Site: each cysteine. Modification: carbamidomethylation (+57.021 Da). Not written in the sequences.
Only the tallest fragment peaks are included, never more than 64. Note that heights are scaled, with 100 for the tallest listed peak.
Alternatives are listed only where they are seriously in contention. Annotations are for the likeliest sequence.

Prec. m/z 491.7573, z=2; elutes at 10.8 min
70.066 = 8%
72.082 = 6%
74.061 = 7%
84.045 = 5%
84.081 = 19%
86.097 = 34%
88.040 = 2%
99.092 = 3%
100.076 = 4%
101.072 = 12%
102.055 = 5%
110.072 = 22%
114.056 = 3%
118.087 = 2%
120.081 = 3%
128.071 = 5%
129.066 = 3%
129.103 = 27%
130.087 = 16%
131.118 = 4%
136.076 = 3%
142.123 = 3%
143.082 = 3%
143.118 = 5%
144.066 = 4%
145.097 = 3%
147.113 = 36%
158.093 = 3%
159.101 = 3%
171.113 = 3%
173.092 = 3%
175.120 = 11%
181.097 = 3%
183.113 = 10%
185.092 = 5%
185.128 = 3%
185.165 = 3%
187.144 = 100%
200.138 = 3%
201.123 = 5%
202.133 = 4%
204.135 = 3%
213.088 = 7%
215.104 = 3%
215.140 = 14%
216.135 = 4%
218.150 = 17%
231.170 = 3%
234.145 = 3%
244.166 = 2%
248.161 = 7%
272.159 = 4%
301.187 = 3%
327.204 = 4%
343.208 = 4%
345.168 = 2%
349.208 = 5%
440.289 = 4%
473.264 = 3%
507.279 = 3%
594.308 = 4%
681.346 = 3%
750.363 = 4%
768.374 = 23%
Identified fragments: 147.113: y1, 248.161: y2, 349.208: y3, 507.279: y5, 594.308: y6, 681.346: y7, 768.374: y8, 215.140: b2, 129.103: y1-H2O, 130.087: y1-NH3, 750.363: y8-H2O, 74.061: a1, 187.144: a2, 183.113: int IS-H2O, 201.123: int IS, 84.081: immonium K-NH3, 86.097: immonium L/I
Interpretation: TISSSGTTTK 0.99
Modified residues: none
Chemical formula: C39H71N11O18
Matched intensity: 59%
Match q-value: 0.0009
Measured neutral mass: 981.500 Da

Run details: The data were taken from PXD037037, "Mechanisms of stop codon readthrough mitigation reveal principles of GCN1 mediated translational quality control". Organisms in this study: Caenorhabditis elegans and Homo sapiens. Digestion of the proteins employed trypsin. Peptides were fragmented with HCD and the spectra were recorded on Q Exactive HF.